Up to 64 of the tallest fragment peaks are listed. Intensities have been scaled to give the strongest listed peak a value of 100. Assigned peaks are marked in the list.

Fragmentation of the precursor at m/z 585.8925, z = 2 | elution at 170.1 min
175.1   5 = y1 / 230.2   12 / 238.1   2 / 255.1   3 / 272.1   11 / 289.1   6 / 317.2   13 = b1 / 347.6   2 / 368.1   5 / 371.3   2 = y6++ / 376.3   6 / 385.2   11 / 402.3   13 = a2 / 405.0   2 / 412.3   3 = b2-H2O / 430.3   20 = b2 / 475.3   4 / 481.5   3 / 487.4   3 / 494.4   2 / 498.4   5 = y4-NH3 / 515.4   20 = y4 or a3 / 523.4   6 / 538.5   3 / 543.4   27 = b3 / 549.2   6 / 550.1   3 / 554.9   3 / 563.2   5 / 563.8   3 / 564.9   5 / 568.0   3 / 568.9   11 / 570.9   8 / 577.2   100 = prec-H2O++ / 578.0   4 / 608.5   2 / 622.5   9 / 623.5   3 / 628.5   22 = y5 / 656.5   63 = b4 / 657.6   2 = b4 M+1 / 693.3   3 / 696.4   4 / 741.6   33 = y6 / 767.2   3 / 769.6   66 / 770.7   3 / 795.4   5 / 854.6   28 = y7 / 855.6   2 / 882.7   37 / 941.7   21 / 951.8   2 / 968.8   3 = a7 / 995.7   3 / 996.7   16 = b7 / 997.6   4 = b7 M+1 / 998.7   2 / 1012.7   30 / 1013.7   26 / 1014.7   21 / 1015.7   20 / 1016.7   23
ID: (+229.16)-SLILNILR
Conf.: 0.90
Could also be: (+229.16)-SLILINLR, probability 0.10
Modifications: a TMT 6/10/11-plex tag on the N-terminus
Molecular formula: C51[13C]4H100N13[15N]O13
Calculated monoisotopic mass: 1169.7699 Da
Share of listed intensity explained: 48%
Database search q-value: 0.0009
From protein: Mitochondrial fission regulator 2 (MTFR2, Q6P444)
Location: 2-9
Measured neutral mass: 1169.770 Da
Order taken from the database: N5-L7

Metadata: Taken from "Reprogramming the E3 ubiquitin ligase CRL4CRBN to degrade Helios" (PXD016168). Sample source (organism): Homo sapiens. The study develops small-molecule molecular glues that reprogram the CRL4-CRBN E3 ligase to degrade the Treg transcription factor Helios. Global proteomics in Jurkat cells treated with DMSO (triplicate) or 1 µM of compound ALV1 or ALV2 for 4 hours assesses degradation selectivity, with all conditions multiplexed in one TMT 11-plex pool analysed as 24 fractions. The enzyme used for digestion was trypsin. Acquired on Orbitrap Fusion Lumos with CID. Fragments were measured at unit resolution, so match them within 0.5 m/z.